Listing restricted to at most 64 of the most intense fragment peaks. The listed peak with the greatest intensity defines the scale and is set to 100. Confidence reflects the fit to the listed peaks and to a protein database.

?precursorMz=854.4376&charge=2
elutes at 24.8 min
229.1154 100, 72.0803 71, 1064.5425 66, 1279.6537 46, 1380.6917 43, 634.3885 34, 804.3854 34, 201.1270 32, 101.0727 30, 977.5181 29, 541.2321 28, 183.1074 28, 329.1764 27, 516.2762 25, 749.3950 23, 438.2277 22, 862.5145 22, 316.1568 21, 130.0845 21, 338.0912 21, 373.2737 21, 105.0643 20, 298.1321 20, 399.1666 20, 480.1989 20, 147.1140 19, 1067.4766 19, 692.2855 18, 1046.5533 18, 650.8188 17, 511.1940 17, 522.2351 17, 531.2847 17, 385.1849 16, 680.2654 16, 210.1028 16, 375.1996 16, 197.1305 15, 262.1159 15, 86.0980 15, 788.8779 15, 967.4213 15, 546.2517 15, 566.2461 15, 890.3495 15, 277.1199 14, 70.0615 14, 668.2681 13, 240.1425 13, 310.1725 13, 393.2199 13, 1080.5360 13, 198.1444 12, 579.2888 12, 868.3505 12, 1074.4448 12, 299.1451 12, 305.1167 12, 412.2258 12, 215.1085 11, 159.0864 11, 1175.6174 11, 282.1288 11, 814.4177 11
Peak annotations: 229.12 is b_2; 72.08 is V immonium; 1064.54 is y_9; 1279.65 is y_11; 1380.69 is y_12; 634.39 is y_5; 201.13 is a_2; 101.07 is Q immonium; 977.52 is y_8; 516.28 is b_5; 749.40 is y_6; 862.51 is y_7; 130.08 is y_1-NH3; 373.27 is y_3; 147.11 is y_1; 1046.55 is y_9-H2O; 375.20 is internal NFL; 262.12 is internal NF; 86.10 is L/I immonium; 788.88 is y_14-H2O 2+; 310.17 is b_3-H2O; 1175.62 is y_10-NH3
Proposed peptide: LDVTSQSDIDNFLLK
Confidence: 0.99
Next best: none
PTMs: none; Molecular formula: C75H122N18O27; Share of listed intensity explained: 50%; Bonds covered: 11 of 14; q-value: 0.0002; Source protein: Enolase (LOC552678, A0A7M7SRI2); Protein positions: 83-97; Species: Apis mellifera; Order taken from the database: L1-D2, N11-F12

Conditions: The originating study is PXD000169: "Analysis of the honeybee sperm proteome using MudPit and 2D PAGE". This one is from Apis mellifera. Protein digestion was performed with trypsin.